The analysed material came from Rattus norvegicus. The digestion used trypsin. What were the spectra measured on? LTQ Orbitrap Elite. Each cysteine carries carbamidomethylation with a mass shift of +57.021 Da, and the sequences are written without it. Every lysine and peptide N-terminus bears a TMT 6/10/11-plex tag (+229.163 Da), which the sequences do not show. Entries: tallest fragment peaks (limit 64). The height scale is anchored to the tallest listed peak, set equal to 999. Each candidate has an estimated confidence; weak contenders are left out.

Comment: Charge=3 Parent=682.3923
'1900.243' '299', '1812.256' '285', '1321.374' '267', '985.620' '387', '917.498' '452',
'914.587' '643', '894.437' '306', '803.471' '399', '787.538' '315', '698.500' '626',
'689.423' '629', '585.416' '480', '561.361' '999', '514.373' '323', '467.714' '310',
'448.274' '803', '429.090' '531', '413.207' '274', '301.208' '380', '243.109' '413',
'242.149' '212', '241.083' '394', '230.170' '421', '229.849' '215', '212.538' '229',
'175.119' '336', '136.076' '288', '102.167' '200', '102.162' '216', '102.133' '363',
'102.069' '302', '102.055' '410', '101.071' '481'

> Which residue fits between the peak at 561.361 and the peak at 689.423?
A difference of 128.062 is observed; it matches glutamine (Q), residue mass 128.059.

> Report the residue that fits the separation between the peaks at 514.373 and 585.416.
gap=71.043; residue=alanine (A); residue mass=71.037

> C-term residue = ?
Residue: arginine (R).

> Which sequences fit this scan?
1. AFLQGGQEATDIALLLR, probability 0.99

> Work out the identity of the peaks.
175.119 (y1) | 514.373 (y4) | 585.416 (y5) | 698.500 (y6) | 914.587 (y8) | 985.620 (y9) | 301.208 (b1) | 448.274 (b2) | 561.361 (b3) | 689.423 (b4) | 803.471 (b6) | 242.149 (internal LQ) | 243.109 (internal QGG) | 101.071 (Imm-Q) | 102.055 (Imm-E) | 230.170 (cleaved tag)

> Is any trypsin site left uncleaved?
No, none.